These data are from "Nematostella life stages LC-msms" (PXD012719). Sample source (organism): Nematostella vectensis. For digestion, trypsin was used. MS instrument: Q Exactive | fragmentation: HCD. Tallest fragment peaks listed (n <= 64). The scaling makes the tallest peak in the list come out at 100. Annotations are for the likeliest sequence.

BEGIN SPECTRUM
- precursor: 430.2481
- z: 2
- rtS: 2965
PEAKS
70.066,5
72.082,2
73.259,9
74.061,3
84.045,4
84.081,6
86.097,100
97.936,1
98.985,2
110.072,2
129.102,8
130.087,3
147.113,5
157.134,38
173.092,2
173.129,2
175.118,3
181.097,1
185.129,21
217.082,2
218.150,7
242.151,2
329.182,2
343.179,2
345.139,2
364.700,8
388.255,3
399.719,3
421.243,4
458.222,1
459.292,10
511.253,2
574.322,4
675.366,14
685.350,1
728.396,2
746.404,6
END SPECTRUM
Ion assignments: y1 = 147.113 | y2 = 218.150 | y4 = 388.255 | y5 = 459.292 | y6 = 574.322 | y7 = 675.366 | y8 = 746.404 | b2 = 185.129 | y1-H2O = 129.102 | y1-NH3 = 130.087 | y7-H2O 2+ = 329.182 | y8-H2O = 728.396 | y8-H2O 2+ = 364.700 | b6-H2O = 511.253 | a2 = 157.134 | precursor-H2O 2+ = 421.243 | internal-AT = 173.092 | internal-TD = 217.082 | internal-AGL = 242.151 | internal-TDAG = 345.139 | imm. T = 74.061 | imm. K-NH3 = 84.081 | imm. L/I = 86.097
Best match: LATDAGLAK
Probability: 99%
Molecular formula: C37H66N10O13; Monoisotopic mass: 858.4811 Da; Backbone bonds with an ion: 7 of 8; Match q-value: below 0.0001; From protein: FAS1 domain-containing protein (NEMVEDRAFT_v1g957, A7SGF8); Position in protein: 35-43; Organism: Nematostella vectensis; Order taken from the database: G6-L7